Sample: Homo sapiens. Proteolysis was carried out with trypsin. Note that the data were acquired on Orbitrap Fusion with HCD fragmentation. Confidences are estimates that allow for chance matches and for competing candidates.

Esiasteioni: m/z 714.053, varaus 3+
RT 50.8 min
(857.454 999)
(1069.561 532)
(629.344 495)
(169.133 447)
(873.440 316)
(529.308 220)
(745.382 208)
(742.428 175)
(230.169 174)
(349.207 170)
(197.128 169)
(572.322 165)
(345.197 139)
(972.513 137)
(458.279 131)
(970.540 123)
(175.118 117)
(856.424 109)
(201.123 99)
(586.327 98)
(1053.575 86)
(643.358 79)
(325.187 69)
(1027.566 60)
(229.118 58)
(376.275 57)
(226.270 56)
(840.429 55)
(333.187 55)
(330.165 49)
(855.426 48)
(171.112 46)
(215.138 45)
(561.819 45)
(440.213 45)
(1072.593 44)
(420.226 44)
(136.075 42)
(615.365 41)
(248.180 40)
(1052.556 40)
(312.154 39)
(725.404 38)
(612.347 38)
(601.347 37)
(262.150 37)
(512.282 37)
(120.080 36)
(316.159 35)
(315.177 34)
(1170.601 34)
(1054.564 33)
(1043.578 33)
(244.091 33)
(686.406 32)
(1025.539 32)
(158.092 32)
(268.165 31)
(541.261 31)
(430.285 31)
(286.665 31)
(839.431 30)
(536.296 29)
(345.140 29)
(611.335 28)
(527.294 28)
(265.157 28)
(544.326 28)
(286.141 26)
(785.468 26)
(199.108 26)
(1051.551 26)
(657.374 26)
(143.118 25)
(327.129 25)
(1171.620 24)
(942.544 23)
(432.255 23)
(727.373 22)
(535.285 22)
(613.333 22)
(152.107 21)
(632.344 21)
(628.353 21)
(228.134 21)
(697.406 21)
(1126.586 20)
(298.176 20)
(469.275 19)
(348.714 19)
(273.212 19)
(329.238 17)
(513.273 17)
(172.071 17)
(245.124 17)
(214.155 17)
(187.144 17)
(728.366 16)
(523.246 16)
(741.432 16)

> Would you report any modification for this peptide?
Yes, a TMT 6/10/11-plex tag on the N-terminus.

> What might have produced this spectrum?
(tmt)-DLNGIDLTPVQDTPVASR 99%

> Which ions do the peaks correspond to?
  175.12 y1+
  262.15 y2+
  333.19 y3+
  432.26 y4+
  529.31 y5+
  265.16 y5++
  745.38 y7+
  873.44 y8+
  972.51 y9+
  1069.56 y10+
  535.29 y10++
  1170.60 y11+
  345.20 b1+
  458.28 b2+
  572.32 b3+
  629.34 b4+
  742.43 b5+
  857.45 b6+
  970.54 b7+
  158.09 y1-NH3+
  245.12 y2-NH3+
  315.18 y3-H2O+
  316.16 y3-NH3+
  512.28 y5-NH3+
  612.35 y6-H2O+
  613.33 y6-NH3+
  727.37 y7-H2O+
  855.43 y8-H2O+
  1051.55 y10-H2O+
  611.34 b4-H2O+
  725.40 b5-NH3+
  840.43 b6-NH3+
  1053.58 b8-H2O+
  1054.56 b8-NH3+
  430.29 a2+
  544.33 a3+
  601.35 a4+
  942.54 a7+
  143.12 internal GI-CO
  169.13 internal PV-CO
  171.11 internal GI
  172.07 internal NG
  187.14 internal LT-CO
  197.13 internal PV
  199.11 internal TP
  201.12 internal ID-CO
  215.14 internal LT
  228.13 internal LN
  229.12 internal ID
  244.09 internal QD
  268.17 internal PVA
  286.14 internal GID
  298.18 internal TPV
  312.15 internal DLT-H2O
  325.19 internal PVQ
  327.13 internal QDT-H2O
  330.17 internal DLT
  345.14 internal QDT
  440.21 internal PVQD
  541.26 internal PVQDT
  230.17 whole tag

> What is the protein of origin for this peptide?
Axin interactor, dorsalization-associated protein (AIDA, Q96BJ3), residues 195 to 212.

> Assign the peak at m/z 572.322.
m/z 572.322 is b3+: the first 3 residues (DLN), charge 1+.

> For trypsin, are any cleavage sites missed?
None were missed.

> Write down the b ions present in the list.
b1, b2, b3, b4, b5, b6 and b7.